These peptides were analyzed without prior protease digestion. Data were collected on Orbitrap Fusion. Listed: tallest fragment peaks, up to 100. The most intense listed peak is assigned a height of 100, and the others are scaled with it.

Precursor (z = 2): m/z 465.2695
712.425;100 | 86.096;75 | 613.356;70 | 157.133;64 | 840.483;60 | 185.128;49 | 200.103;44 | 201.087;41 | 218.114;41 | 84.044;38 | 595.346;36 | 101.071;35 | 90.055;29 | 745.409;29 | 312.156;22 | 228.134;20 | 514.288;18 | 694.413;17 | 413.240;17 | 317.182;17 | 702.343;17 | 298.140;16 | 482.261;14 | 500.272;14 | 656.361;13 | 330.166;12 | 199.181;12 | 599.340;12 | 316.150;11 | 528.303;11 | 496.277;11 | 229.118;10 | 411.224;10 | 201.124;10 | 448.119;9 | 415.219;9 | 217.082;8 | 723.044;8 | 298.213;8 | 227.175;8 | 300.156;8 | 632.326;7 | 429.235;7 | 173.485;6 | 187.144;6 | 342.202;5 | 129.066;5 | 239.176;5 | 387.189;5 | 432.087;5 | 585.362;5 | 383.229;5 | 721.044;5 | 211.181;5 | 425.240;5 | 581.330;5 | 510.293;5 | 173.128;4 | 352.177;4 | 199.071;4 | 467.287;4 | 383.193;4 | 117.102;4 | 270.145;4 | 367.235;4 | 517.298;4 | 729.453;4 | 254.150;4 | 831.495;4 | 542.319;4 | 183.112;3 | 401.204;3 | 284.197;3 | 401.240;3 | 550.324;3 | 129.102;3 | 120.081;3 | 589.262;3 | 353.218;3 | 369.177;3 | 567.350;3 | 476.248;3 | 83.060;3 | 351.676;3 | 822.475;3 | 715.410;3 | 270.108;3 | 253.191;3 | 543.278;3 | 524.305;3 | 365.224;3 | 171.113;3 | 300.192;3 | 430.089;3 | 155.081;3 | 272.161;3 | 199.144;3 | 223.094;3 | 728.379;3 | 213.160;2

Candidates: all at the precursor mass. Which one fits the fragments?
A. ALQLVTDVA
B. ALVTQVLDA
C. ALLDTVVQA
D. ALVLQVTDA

Answer C: ALLDTVVQA. The b and y ion matches total 4 for A, 5 for B, 13 for C and 5 for D.

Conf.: high
Identified fragments:
* 90.055 = y(1)
* 218.114 = y(2)
* 317.182 = y(3)
* 517.298 = y(5)
* 632.326 = y(6)
* 745.409 = y(7)
* 185.128 = b(2)
* 298.213 = b(3)
* 413.240 = b(4)
* 514.288 = b(5)
* 613.356 = b(6)
* 712.425 = b(7)
* 840.483 = b(8)
* 200.103 = y(2)-H2O
* 201.087 = y(2)-NH3
* 300.156 = y(3)-NH3
* 500.272 = y(5)-NH3
* 728.379 = y(7)-NH3
* 496.277 = b(5)-H2O
* 595.346 = b(6)-H2O
* 694.413 = b(7)-H2O
* 822.475 = b(8)-H2O
* 157.133 = a(2)
* 585.362 = a(6)
* 173.128 = TV-CO internal
* 183.112 = TV-H2O internal
* 199.071 = DT-H2O internal
* 199.144 = VV internal
* 199.181 = LL-CO internal
* 201.124 = TV internal
* 217.082 = DT internal
* 227.175 = LL internal
* 228.134 = VQ internal
* 229.118 = LD internal
* 298.140 = DTV-H2O internal
* 300.192 = TVV internal
* 312.156 = LDT-H2O internal
* 316.150 = DTV internal
* 330.166 = LDT internal
* 342.202 = LLD internal
* 415.219 = DTVV internal
* 429.235 = LDTV internal
* 84.044 = immonium Q-NH3
* 86.096 = immonium L/I
* 101.071 = immonium Q